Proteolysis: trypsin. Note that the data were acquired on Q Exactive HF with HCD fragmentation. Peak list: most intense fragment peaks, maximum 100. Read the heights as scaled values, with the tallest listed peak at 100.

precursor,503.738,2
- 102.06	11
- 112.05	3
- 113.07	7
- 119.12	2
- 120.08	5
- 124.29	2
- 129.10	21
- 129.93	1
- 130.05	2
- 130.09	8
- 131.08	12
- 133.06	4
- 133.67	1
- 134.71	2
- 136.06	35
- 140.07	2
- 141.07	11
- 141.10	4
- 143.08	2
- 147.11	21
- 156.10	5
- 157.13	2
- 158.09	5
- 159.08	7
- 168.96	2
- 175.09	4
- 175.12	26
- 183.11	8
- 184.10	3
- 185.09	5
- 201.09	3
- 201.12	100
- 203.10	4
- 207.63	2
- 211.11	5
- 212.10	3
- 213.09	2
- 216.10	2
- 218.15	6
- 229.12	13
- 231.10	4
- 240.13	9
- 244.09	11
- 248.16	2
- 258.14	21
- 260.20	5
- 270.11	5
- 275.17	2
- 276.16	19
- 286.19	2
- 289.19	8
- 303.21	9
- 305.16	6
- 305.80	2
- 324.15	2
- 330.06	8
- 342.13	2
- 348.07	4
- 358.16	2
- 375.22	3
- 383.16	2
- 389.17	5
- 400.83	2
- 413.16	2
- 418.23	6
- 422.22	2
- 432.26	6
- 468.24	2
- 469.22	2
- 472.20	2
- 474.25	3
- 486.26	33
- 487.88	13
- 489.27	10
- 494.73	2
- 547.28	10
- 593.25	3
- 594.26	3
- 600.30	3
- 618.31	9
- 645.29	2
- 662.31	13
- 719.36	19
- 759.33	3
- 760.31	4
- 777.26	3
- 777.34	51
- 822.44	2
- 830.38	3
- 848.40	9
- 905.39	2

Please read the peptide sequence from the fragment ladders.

For precursor m/z 503.738 and charge 2+: neutral mass 1005.461 Da.

y fragments, read from the C-terminus, starting with one water and one proton (19.018):
y1 147.11: +128.09 = K
y2 218.15: +71.04 = A
y3 289.19: +71.04 = A
y4 418.23: +129.04 = E
y5 489.27: +71.04 = A
y6 618.31: +129.04 = E
y7 719.36: +101.05 = T
y8 848.40: +129.04 = E
The gap from the last y ion to the whole peptide (MH+) is 158.07, which corresponds to possibly A + S, or G + T (order not shown)

b series, reading in from the N-terminus, initial value a proton (1.007):
b2 159.08: +158.07 = possibly A + S, or G + T (order not shown)
b4 389.17: +230.09 = possibly E + T, or M + V (order not shown)

Together the steps give <158.07>ETEAEAAK, with each open stretch written as its mass.

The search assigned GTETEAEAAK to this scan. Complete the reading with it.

158.07 = GT (calculated 158.069)
Peptide mass: 1005.461 Da (calculated).

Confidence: firm
Marked peaks:
ion	m/z
Imm-E	102.06
y1-H2O	129.10
y1-NH3	130.09
a2	131.08
b2-H2O	141.07
y1	147.11
b2	159.08
y2-NH3	201.12
y2	218.15
b3-H2O	270.11
y3	289.19
b4	389.17
y4	418.23
y5	489.27
parent-H2O^2	494.73
y6-H2O	600.30
y6	618.31
y7	719.36
y8-H2O	830.38
y8	848.40